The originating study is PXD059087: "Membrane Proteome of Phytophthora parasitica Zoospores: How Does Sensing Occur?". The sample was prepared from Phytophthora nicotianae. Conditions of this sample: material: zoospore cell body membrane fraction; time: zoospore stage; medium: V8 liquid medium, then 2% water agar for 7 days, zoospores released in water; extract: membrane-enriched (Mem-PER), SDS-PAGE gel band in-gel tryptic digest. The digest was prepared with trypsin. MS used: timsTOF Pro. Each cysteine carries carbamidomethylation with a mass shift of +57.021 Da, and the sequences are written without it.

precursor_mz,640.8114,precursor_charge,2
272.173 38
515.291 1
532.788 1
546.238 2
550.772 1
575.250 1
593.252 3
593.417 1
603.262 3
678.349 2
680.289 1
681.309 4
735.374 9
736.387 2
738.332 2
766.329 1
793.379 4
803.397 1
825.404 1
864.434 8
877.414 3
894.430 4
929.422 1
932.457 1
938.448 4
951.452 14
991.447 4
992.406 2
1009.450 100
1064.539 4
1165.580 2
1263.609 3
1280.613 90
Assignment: DTLSEGYKDPR
Confidence: 0.99
Next best: none in contention
Modified residues: none | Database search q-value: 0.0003 | Measured neutral mass: 1279.608 Da
Peak labels: 272.173 (y2); 515.291 (y4); 546.238 (b5); 603.262 (b6); 678.349 (y5); 735.374 (y6); 738.332 (a7); 766.329 (b7); 864.434 (y7); 894.430 (b8); 951.452 (y8); 991.447 (b9-H2O); 992.406 (b9-NH3); 1009.450 (b9); 1064.539 (y9); 1165.580 (y10); 1280.613 (precursor)